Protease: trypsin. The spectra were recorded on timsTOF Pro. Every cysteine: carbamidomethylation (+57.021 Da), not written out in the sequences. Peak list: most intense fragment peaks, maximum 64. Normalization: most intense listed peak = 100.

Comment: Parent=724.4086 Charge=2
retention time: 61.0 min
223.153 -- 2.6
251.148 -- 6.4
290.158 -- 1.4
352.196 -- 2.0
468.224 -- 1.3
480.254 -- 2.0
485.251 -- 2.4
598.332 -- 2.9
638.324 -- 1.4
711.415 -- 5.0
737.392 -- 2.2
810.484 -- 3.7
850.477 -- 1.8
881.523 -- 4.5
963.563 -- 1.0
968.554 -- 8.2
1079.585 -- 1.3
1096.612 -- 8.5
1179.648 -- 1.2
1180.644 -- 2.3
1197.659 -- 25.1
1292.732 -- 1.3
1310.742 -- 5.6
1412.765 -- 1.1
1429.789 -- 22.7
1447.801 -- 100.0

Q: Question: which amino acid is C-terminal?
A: It is arginine (R).

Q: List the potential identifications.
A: {"HLTQSAVLLFYR": "99%"}

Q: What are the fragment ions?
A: a2 = 223.153; b2 = 251.148; b3 = 352.196; y3-NH3 = 468.224; b4 = 480.254; y3 = 485.251; y4 = 598.332; b6 = 638.324; y5 = 711.415; b7 = 737.392; y6 = 810.484; b8 = 850.477; y7 = 881.523; b9 = 963.563; y8 = 968.554; y9-NH3 = 1079.585; y9 = 1096.612; y10-H2O = 1179.648; y10-NH3 = 1180.644; y10 = 1197.659; y11-H2O = 1292.732; y11 = 1310.742; precursor = 1447.801

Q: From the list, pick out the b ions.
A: b2, b3, b4, b6, b7, b8 and b9.